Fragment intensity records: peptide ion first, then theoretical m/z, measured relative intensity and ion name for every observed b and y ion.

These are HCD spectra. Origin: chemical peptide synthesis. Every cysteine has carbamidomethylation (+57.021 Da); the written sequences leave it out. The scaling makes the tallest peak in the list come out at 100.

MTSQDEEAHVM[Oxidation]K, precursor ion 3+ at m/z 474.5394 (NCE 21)
(233.095,20) b2
(294.148,2) y2
(301.160,2) y5^2
(393.217,2) y3
(430.203,2) y7^2
(448.186,1) b4
(487.716,5) y8^2
(530.276,2) y4
(551.745,7) y9^2
(595.261,100) y10^2
(601.313,2) y5
(645.785,79) y11^2
(730.355,1) y6
(859.398,2) y7
(974.425,5) y8

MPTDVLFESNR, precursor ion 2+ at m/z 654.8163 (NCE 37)
(175.119,27) y1
(229.101,10) b2
(289.162,6) y2
(330.148,15) b3
(376.194,39) y3
(445.175,19) b4
(505.237,26) y4
(544.244,5) b5
(589.296,6) y10^2
(652.305,89) y5
(765.389,100) y6
(864.457,64) y7
(979.484,64) y8
(1080.532,79) y9
(1177.585,27) y10

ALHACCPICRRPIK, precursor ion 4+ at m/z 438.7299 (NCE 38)
(147.113,31) y1
(185.128,6) b2
(260.197,3) y2
(277.131,2) b5^2
(322.187,47) b3
(347.211,3) y8^3
(357.250,8) y3
(393.224,17) b4
(415.245,7) y6^2
(465.890,3) b11^3
(471.787,11) y7^2
(513.351,4) y4
(520.313,100) y8^2
(523.264,20) y12^3
(553.255,9) b5
(600.329,35) y9^2
(680.344,43) y10^2
(715.862,56) y11^2
(784.392,3) y12^2

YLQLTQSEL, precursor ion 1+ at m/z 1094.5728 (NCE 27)
(277.155,18) b2
(348.177,10) y3
(405.213,100) b3
(476.235,12) y4
(518.297,32) b4
(577.283,15) y5
(619.345,37) b5
(747.404,19) b6
(834.436,19) b7

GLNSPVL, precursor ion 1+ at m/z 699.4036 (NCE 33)
(171.113,18) b2
(231.170,11) y2
(285.156,18) b3
(328.223,100) y3
(372.188,20) b4
(415.255,19) y4
(469.241,9) b5
(529.298,3) y5
(568.309,7) b6

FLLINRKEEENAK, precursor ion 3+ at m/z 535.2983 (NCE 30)
(147.113,4) y1
(218.150,3) y2
(261.160,12) b2
(332.193,2) y3
(374.244,1) b3
(461.235,1) y4
(559.283,6) y9^2
(590.278,2) y5
(615.826,20) y10^2
(672.367,100) y11^2
(728.910,25) y12^2

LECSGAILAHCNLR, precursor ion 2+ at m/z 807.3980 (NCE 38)
(175.119,41) y1
(243.134,35) b2
(288.203,4) y2
(402.246,14) y3
(403.165,5) b3
(562.277,30) y4
(618.255,5) b6
(699.336,54) y5
(770.373,72) y6
(883.457,100) y7
(996.541,43) y8
(1067.578,16) y9
(1124.599,33) y10
(1211.631,37) y11
(1371.662,17) y12

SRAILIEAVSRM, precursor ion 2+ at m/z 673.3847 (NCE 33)
(150.058,44) y1
(244.140,70) b2
(392.240,22) b7^2
(427.758,21) b8^2
(428.262,18) b4
(541.346,22) b5
(563.297,82) y5
(598.859,99) b11^2
(654.430,25) b6
(692.340,69) y6
(783.472,81) b7
(805.424,75) y7
(854.509,61) b8
(918.508,84) y8
(953.578,52) b9
(1031.592,43) y9
(1040.610,31) b10
(1102.629,100) y10

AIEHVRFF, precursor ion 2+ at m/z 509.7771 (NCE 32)
(166.086,40) y1
(185.128,27) b2
(353.195,36) y5^2
(353.703,14) b6^2
(417.716,26) y6^2
(469.256,20) y3
(474.259,13) y7^2
(568.324,38) y4
(705.383,58) y5
(834.426,100) y6

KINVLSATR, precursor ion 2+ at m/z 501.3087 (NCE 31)
(175.119,6) y1
(242.186,10) b2
(276.167,1) y2
(347.204,3) y3
(356.229,4) b3
(434.236,20) y4
(455.298,4) b4
(547.320,37) y5
(568.382,2) b5
(646.388,19) y6
(726.451,2) b7
(760.431,100) y7
(873.515,46) y8

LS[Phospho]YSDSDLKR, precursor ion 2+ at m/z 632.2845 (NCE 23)
(175.119,41) y1
(281.090,32) b2
(303.214,13) y2
(410.712,13) y7^2
(416.298,49) y3
(492.243,100) y8^2
(531.325,10) y4
(575.742,54) y9^2
(618.357,82) y5
(646.212,20) b5
(733.384,37) y6
(820.416,96) y7
(983.479,49) y8

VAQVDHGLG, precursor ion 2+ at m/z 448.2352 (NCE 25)
(171.113,66) b2
(189.123,3) y2
(246.145,2) y3
(299.171,23) b3
(325.666,4) b6^2
(354.177,43) b7^2
(363.182,30) y7^2
(383.204,12) y4
(398.240,3) b4
(398.701,18) y8^2
(410.719,6) b8^2
(498.231,20) y5
(513.267,1) b5
(597.299,63) y6
(650.326,10) b6
(707.347,34) b7
(725.358,98) y7
(796.395,100) y8
(820.431,2) b8

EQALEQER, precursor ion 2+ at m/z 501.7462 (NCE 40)
(175.119,60) y1
(258.108,15) b2
(304.162,12) y2
(329.146,3) b3
(432.220,41) y3
(561.263,80) y4
(571.272,2) b5
(674.347,59) y5
(745.384,100) y6

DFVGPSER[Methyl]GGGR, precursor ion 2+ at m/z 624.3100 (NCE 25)
(263.103,5) b2
(346.183,2) y4
(362.171,2) b3
(415.217,2) y8^2
(419.193,1) b4
(443.728,4) y9^2
(493.262,4) y10^2
(516.300,2) y5
(566.797,100) y11^2